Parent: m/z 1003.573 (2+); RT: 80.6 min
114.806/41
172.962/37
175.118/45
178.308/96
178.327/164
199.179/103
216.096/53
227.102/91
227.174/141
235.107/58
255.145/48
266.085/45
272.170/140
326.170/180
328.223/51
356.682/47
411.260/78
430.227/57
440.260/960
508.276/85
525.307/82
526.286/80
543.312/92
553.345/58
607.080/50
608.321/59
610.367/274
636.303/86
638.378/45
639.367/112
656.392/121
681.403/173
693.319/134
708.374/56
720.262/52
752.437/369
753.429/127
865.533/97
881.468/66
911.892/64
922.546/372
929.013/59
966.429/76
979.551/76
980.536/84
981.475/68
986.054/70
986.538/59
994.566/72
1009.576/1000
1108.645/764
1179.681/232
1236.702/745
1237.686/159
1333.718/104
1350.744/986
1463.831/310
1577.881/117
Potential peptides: {"LLTTNLNGAVSGIAAGIPAPR": "99%"}
PTMs: none
Chemical formula: C88H152N26O27
Cleavages seen: 17 of 20
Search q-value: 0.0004
Neutral mass: 2005.131 Da
Order taken from the database: G12-I13, P18-A19
Interpreted peaks: 1009.576 is y11, 1350.744 is y15, 440.260 is y4, 1108.645 is y12, 1236.702 is y14, 922.546 is y10, 752.437 is y8, 1463.831 is y16, 610.367 is y6, 1179.681 is y13, 681.403 is y7, 1237.686 is b13-NH3, 227.174 is b2, 272.170 is y2, 656.392 is b6, 1577.881 is y17, 639.367 is b6-NH3, 1333.718 is y15-NH3, 199.179 is a2, 543.312 is b5, 980.536 is b10-NH3, 525.307 is b5-H2O, 526.286 is b5-NH3, 411.260 is b4-H2O, 979.551 is b10-H2O, 994.566 is precursor-H2O^2, 881.468 is b9-NH3, 553.345 is y5, 430.227 is internal LTTN, 216.096 is internal TN, 328.223 is b3, 255.145 is y2-NH3, 175.118 is y1

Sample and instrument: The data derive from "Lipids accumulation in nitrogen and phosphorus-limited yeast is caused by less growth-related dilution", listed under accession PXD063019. Species listed for the study: Yarrowia lipolytica and Rhodotorula toruloides. Recorded for this sample: strain: IFO0880; material: cells; method: label-free data-dependent acquisition, Orbitrap Fusion Lumos. Protease: trypsin. Ions fragmented via HCD.